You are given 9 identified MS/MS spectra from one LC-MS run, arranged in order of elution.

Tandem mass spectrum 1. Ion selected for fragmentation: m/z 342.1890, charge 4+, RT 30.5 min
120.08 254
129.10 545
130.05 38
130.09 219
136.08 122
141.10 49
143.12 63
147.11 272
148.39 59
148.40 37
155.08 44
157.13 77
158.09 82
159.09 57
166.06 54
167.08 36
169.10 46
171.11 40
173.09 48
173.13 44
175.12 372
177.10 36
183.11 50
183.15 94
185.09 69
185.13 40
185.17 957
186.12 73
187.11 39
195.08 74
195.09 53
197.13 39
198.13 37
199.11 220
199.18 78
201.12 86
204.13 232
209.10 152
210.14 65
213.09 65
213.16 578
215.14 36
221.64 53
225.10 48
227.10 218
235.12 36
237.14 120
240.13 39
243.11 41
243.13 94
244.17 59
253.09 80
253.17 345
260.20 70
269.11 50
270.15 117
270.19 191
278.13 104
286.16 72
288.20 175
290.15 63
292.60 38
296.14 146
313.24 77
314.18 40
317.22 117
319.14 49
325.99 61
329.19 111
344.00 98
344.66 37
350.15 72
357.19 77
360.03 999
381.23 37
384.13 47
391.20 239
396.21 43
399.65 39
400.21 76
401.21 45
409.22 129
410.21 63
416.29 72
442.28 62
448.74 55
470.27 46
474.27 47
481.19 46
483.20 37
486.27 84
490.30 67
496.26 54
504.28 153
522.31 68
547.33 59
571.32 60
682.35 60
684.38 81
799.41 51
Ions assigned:
mz,ion
147.11,y1
204.13,y2
317.22,y3
416.29,y4
547.33,y5
684.38,y6
799.41,y7
400.21,y7^2
448.74,y8^2
270.19,b2
470.27,b4
682.35,b6
410.21,b7^2
129.10,y1-H2O
130.09,y1-NH3
186.12,y2-H2O
187.11,y2-NH3
253.17,b2-NH3
401.21,b7-H2O^2
313.24,a3
442.28,a4
ID: LRAEPDHMVLGK (prob. 0.99)
Theoretical neutral mass: 1364.7235 Da | Cleavages seen: 9 of 11 | From protein: Isoleucine--tRNA ligase, cytoplasmic (Iars1, G3HP24)

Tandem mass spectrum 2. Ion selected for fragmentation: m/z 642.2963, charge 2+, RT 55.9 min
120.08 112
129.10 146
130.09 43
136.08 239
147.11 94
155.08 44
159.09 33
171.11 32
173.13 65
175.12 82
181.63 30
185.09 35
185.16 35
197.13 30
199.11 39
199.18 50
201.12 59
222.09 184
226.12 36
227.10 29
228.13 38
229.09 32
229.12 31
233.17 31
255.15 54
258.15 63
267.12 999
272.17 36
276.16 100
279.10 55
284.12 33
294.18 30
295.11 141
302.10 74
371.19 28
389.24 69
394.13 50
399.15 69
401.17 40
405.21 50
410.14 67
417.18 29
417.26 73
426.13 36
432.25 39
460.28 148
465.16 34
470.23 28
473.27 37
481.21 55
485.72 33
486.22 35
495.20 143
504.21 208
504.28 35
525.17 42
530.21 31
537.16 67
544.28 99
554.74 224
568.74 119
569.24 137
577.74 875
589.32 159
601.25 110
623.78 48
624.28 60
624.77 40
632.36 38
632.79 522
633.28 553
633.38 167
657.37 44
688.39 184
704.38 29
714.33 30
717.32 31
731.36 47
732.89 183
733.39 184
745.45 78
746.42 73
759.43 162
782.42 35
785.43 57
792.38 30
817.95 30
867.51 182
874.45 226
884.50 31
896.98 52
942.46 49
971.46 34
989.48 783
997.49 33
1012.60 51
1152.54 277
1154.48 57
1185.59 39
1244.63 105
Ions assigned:
mz,ion
147.11,y1
276.16,y2
389.24,y3
460.28,y4
589.32,y5
688.39,y6
759.43,y7
874.45,y8
989.48,y9
1152.54,y10
295.11,b2
410.14,b3
525.17,b4
129.10,y1-H2O
130.09,y1-NH3
258.15,y2-H2O
971.46,y9-H2O
267.12,a2
633.28,parent-H2O^2
171.11,internal AV
201.12,internal VE-CO
229.12,internal VE
279.10,internal YD
302.10,internal DDA
371.19,internal AVEA
394.13,internal YDD
401.17,internal DDAV
465.16,internal YDDA
136.08,imm(Y)
ID: MYDDAVEAIEK (prob. 0.99)
Theoretical neutral mass: 1282.5751 Da | Cleavages seen: 10 of 10

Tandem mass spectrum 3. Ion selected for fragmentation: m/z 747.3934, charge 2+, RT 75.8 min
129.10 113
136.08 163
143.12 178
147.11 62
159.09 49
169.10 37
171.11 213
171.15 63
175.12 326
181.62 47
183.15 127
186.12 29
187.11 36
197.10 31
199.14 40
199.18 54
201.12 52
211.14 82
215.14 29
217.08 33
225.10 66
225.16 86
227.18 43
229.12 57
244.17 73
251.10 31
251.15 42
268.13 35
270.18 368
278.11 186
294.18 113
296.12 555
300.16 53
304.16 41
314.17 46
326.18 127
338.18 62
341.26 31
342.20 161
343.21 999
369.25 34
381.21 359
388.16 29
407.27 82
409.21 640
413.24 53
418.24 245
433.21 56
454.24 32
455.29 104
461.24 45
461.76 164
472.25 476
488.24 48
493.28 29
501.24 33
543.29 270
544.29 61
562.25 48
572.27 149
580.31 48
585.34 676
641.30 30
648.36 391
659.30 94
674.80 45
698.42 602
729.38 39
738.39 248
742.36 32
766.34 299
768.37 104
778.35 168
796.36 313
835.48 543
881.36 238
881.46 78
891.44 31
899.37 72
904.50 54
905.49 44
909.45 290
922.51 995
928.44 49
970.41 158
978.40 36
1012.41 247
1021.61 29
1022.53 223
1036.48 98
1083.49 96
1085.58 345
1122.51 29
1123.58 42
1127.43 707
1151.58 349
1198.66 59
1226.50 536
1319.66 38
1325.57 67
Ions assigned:
mz,ion
175.12,y1
343.21,y3
472.25,y4
585.34,y5
698.42,y6
835.48,y7
418.24,y7^2
922.51,y8
461.76,y8^2
1085.58,y9
543.29,y9^2
1198.66,y10
648.36,y11^2
296.12,b3
409.21,b4
572.27,b5
659.30,b6
796.36,b7
909.45,b8
1022.53,b9
1151.58,b10
1319.66,b12
326.18,y3-NH3
454.24,y4-H2O
904.50,y8-H2O
278.11,b3-H2O
641.30,b6-H2O
778.35,b7-H2O
891.44,b8-H2O
268.13,a3
381.21,a4
768.37,a7
881.46,a8
1123.58,a10
738.39,parent-H2O^2
169.10,internal PA
183.15,internal PL-CO
197.10,internal SH-CO
199.18,internal LL-CO
211.14,internal PL
225.10,internal SH
227.18,internal LL
251.10,internal YS
251.15,internal HL
338.18,internal SHL
388.16,internal YSH
461.24,internal SPLY
493.28,internal HLLE
501.24,internal LYSH
136.08,imm(Y)
ID: [-17.0265]-QSPLYSHLLEPAR (prob. 0.99)
Theoretical neutral mass: 1492.7674 Da | Cleavages seen: 10 of 12
Probable co-eluting peptide: GLVVDMDGFEEER [z=2] - b2 171.11, b3 270.18, y2 304.16, b4 369.25, y3 433.21, y4 562.25, y6 766.34, y7 881.36, y8 1012.41, y9 1127.43, y10 1226.50, y11 1325.57

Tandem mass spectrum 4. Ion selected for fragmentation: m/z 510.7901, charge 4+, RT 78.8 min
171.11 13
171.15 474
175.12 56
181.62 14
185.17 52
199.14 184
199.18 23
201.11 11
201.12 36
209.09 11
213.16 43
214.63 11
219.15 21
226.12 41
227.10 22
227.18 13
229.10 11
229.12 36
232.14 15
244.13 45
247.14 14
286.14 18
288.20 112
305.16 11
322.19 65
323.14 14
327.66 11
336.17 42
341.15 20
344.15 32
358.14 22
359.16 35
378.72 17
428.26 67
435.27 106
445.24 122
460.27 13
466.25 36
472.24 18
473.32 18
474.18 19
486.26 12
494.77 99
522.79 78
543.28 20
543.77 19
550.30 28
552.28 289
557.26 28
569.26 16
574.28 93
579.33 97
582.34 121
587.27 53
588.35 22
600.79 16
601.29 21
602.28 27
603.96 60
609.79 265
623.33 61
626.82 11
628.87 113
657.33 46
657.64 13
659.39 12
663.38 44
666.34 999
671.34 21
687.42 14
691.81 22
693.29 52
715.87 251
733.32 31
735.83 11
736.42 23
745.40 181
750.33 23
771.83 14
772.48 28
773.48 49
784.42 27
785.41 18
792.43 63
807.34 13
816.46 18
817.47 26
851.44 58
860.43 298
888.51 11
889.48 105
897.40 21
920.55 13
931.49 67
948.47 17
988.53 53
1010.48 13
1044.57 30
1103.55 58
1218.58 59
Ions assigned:
mz,ion
175.12,y1
232.14,y2
473.32,y4
588.35,y5
687.42,y6
816.46,y7
931.49,y8
466.25,y8^2
1044.57,y9
522.79,y9^2
579.33,y10^2
628.87,y11^2
574.28,b5
671.34,b6
336.17,b6^2
784.42,b7
557.26,b5-NH3
327.66,b6-NH3^2
ID: TKTENPLVLIDEVDKIGR (prob. 0.90)
Theoretical neutral mass: 2039.1263 Da | Cleavages seen: 12 of 17 | From protein: Lon protease homolog, mitochondrial (Lonp1, A0A9J7G0I4)
Probable co-eluting peptide: VVLDDKDYFLFR [z=3] - b2 199.14, y2 322.19, y3 435.27, y4 582.34, y5 745.40, y6 860.43, b8 948.47, y7 988.53, y8 1103.55, y9 1218.58

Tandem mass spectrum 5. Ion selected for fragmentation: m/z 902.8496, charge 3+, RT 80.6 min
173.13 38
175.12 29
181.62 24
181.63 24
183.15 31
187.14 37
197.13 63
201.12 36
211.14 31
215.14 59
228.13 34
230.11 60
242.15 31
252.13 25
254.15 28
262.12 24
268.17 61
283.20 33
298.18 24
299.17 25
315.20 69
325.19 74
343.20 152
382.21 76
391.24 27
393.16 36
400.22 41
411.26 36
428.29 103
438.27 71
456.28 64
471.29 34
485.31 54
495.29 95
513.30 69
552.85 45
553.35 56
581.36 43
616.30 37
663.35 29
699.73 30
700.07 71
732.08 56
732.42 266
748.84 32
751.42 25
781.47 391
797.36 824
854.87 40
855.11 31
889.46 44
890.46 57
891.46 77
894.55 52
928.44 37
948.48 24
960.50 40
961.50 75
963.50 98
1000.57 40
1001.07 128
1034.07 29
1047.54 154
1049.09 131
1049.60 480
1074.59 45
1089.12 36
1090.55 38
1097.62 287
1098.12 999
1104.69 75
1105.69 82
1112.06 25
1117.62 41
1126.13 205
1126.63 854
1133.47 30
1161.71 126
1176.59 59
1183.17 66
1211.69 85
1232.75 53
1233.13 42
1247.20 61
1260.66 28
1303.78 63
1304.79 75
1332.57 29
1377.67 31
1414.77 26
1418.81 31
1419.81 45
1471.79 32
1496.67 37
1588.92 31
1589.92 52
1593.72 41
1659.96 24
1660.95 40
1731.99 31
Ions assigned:
mz,ion
471.29,y4
781.47,y7
391.24,y7^2
894.55,y8
1104.69,y10
552.85,y10^2
1161.71,y11
581.36,y11^2
1232.75,y12
1303.78,y13
1418.81,y14
1588.92,y16
1659.96,y17
1000.57,y21^2
1049.09,y22^2
1097.62,y23^2
1126.13,y24^2
215.14,b2
343.20,b4
456.28,b5
513.30,b6
1089.12,y23-NH3^2
1117.62,y24-NH3^2
197.13,b2-H2O
268.17,b3-H2O
325.19,b4-H2O
438.27,b5-H2O
495.29,b6-H2O
187.14,a2
315.20,a4
428.29,a5
485.31,a6
228.13,internal GLG
230.11,internal TAG
242.15,internal AGL
252.13,internal GPP
299.17,internal AGLG
553.35,y10^2 isotope
1105.69,y10 isotope
1304.79,y13 isotope
1419.81,y14 isotope
1589.92,y16 isotope
1660.95,y17 isotope
ID: LTAGLGPPPTAAAGLDAAGPLLPGRPQVK (prob. 0.99)
Theoretical neutral mass: 2705.5228 Da | Cleavages seen: 16 of 28 | From protein: Carboxypeptidase D (A0A8C2QK35)

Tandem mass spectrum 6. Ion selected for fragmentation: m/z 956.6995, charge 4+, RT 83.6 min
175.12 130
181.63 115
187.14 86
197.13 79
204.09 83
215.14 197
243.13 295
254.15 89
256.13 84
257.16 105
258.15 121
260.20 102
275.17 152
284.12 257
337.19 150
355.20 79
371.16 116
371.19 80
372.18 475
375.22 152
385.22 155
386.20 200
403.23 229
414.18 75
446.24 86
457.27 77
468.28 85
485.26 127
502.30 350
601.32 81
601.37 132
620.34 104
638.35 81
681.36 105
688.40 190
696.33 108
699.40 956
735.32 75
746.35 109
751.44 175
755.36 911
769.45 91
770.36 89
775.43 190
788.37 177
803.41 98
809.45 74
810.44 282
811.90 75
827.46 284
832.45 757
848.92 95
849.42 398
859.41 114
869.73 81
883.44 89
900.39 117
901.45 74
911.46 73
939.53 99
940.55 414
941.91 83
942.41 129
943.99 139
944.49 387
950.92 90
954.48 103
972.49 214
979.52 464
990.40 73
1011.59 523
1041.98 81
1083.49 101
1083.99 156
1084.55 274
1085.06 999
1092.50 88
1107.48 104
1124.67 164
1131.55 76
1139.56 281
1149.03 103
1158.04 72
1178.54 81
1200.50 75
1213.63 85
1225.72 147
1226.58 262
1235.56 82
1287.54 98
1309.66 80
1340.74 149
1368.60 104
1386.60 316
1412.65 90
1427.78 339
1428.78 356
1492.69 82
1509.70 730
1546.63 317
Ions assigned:
mz,ion
275.17,y2
403.23,y3
502.30,y4
601.37,y5
688.40,y6
775.43,y7
832.45,y8
979.52,y9
1139.56,y10
1226.58,y11
1412.65,y13
1509.70,y14
755.36,y14^2
811.90,y15^2
735.32,b7
1200.50,b12
1287.54,b13
1386.60,b14
1546.63,b15
900.39,b18^2
950.92,b19^2
1158.04,b23^2
257.16,y2-H2O
258.15,y2-NH3
385.22,y3-H2O
386.20,y3-NH3
1492.69,y14-NH3
746.35,y14-H2O^2
1368.60,b14-H2O
941.91,b19-H2O^2
1041.98,b21-H2O^2
1092.50,b22-H2O^2
1149.03,b23-H2O^2
254.15,internal PGV
284.12,internal PGE
355.20,internal PGVT
371.16,internal PGES
414.18,internal VC[+57.0215]PG
468.28,internal PGVTL
942.41,b19-H2O^2 isotope
ID: SKDSSTESSGSFSVC[+57.0215]PGVTLSTLPGESC[+57.0215]FGSSVVQQK (prob. 0.98)
Theoretical neutral mass: 3822.7564 Da | Cleavages seen: 20 of 36

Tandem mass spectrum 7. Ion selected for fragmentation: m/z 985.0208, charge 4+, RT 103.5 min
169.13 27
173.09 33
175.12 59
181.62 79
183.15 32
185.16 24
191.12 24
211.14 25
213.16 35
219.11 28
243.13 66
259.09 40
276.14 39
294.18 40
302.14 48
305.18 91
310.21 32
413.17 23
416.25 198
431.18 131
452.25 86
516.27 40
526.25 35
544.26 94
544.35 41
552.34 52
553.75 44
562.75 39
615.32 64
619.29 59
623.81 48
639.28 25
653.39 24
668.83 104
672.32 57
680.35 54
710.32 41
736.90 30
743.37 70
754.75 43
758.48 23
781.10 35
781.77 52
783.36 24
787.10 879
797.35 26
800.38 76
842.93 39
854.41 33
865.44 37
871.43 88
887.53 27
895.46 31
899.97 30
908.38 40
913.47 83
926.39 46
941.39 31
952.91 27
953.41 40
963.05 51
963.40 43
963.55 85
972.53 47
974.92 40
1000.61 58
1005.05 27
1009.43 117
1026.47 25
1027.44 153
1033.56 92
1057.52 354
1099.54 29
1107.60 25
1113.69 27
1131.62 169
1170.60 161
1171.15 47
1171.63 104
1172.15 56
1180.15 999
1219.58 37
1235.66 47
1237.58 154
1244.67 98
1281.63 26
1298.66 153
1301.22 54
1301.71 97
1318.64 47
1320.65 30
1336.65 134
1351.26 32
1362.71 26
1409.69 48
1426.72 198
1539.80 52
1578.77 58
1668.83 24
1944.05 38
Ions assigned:
mz,ion
416.25,y4
544.35,y5
758.48,y7
887.53,y8
1000.61,y9
1113.69,y10
1005.05,y18^2
1033.56,y19^2
1131.62,y21^2
754.75,y21^3
1180.15,y22^2
787.10,y22^3
1244.67,y23^2
1301.22,y24^2
219.11,b2
276.14,b3
639.28,b6
710.32,b7
797.35,b8
926.39,b9
1027.44,b10
1237.58,b12
1336.65,b13
1578.77,b15
1171.15,y22-H2O^2
1171.63,y22-NH3^2
1235.66,y23-H2O^2
908.38,b9-H2O
1009.43,b10-H2O
1219.58,b12-H2O
1318.64,b13-H2O
191.12,a2
183.15,internal PL-CO
185.16,internal LV-CO
211.14,internal PL
213.16,internal LV
243.13,internal LE
294.18,internal PPV
310.21,internal PLV
552.34,internal PLVLE
1301.71,y24^2 isotope
ID: AFGFSEASETPLVLEPPVGSVEVQESHILETLKPATK (prob. 0.99)
Theoretical neutral mass: 3936.0408 Da | Cleavages seen: 20 of 36
Probable co-eluting peptide: TAEEIQQIWQQYFSAK [z=2] - b2 173.09, b3 302.14, y3 305.18, b4 431.18, y4 452.25, b5 544.26, y5 615.32, b6 672.32, y6 743.37, b7 800.38, y7 871.43, b8 913.47, y8 1057.52, b9 1099.54, y9 1170.60, y10 1298.66, y11 1426.72, y12 1539.80

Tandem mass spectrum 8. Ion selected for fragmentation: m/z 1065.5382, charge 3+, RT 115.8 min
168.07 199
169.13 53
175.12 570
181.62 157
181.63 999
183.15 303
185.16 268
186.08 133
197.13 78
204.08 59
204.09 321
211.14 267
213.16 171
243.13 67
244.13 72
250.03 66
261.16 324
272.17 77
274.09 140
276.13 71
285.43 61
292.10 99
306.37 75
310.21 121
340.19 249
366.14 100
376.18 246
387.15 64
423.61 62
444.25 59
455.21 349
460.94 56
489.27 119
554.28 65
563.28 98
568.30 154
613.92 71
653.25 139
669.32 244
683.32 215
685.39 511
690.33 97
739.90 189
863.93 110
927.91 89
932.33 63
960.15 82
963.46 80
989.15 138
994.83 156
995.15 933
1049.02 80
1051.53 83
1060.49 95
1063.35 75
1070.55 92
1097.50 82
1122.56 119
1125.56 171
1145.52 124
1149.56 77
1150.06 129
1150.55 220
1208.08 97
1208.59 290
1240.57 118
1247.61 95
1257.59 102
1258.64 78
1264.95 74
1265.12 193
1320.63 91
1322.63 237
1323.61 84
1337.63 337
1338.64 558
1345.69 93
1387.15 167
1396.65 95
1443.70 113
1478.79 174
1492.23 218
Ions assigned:
mz,ion
261.16,y2
376.18,y3
489.27,y4
685.39,y6
1125.56,y10
563.28,y10^2
1240.57,y11
1337.63,y12
669.32,y12^2
1150.55,y20^2
1208.08,y21^2
213.16,b2
310.21,b3
244.13,y2-NH3
554.28,y10-H2O^2
185.16,a2
340.19,internal PLE
455.21,internal PLED
568.30,internal PLEDL
653.25,internal PDHSTD
683.32,internal PLEDLD
ID: VLPLEDLDGFQELFQIPDHSTDPVIDNK (prob. 0.90)
Theoretical neutral mass: 3193.5819 Da | Cleavages seen: 11 of 27

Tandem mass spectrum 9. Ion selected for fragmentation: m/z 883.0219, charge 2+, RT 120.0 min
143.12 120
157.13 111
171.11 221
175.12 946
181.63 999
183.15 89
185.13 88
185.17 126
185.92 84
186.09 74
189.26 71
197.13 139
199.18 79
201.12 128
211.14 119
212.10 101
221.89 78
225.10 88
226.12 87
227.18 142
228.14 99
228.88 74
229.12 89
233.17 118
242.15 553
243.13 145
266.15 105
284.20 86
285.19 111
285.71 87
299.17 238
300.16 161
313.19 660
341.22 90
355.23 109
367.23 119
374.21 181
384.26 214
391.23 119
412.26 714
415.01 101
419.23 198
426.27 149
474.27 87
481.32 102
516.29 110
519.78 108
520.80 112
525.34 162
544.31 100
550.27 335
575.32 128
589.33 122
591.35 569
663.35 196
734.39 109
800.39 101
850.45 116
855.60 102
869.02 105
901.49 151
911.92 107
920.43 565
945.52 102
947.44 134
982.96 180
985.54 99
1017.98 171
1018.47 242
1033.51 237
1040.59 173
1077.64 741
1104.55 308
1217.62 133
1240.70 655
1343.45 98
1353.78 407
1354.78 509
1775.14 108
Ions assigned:
mz,ion
591.35,y5
1077.64,y9
1240.70,y10
1353.78,y11
171.11,b2
242.15,b3
313.19,b4
412.26,b5
525.34,b6
143.12,a2
285.19,a4
384.26,a5
284.20,internal AVI
355.23,internal LAAV
374.21,internal IYP
1354.78,y11 isotope
ID: GLAAVIYPYLLPFISK (prob. 0.90)
Theoretical neutral mass: 1764.0226 Da | Cleavages seen: 7 of 15

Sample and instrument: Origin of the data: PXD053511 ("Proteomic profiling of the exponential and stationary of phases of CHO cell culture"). Sample source (organism): Cricetulus griseus. The sample: strain: CHO-K1GS (non-antibody producing); material: cell pellet; medium: CD FortiCHO with 4 mM L-glutamine; treatment: cycloheximide before harvest; dose: 100 µg/ml for 5 min; time: 96 h (exponential phase). The proteins underwent trypsin digestion. Precursors were fragmented using HCD; instrument: Orbitrap Eclipse.